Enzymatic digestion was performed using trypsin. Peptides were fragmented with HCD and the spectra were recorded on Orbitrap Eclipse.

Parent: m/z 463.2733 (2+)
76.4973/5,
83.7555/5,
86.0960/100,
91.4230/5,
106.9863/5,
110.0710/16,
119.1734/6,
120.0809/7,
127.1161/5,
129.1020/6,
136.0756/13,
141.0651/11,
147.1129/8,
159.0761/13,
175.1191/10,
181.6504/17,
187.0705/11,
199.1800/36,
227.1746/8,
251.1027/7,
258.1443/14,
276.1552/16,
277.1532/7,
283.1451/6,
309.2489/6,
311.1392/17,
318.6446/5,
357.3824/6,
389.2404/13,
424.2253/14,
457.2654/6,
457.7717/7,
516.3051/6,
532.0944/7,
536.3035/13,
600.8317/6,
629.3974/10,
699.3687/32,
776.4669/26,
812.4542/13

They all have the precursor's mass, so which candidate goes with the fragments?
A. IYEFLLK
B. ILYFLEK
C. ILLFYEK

B, namely ILYFLEK. Count the b and y ions that match: 3 for A, 7 for B and 5 for C.

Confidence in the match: almost certain, 99%
Explained peaks:
- 86.0960: Imm-L/I
- 199.1800: a2
- 699.3687: y5
- 311.1392: int(YF)
- 276.1552: y2
- 258.1443: y2-H2O
- 424.2253: int(LYF)
- 812.4542: y6
- 536.3035: y4
- 389.2404: y3
- 136.0756: Imm-Y
- 227.1746: b2
- 147.1129: y1
- 277.1532: int(LY)
- 120.0809: Imm-F
- 283.1451: int(YF-CO)
- 129.1020: y1-H2O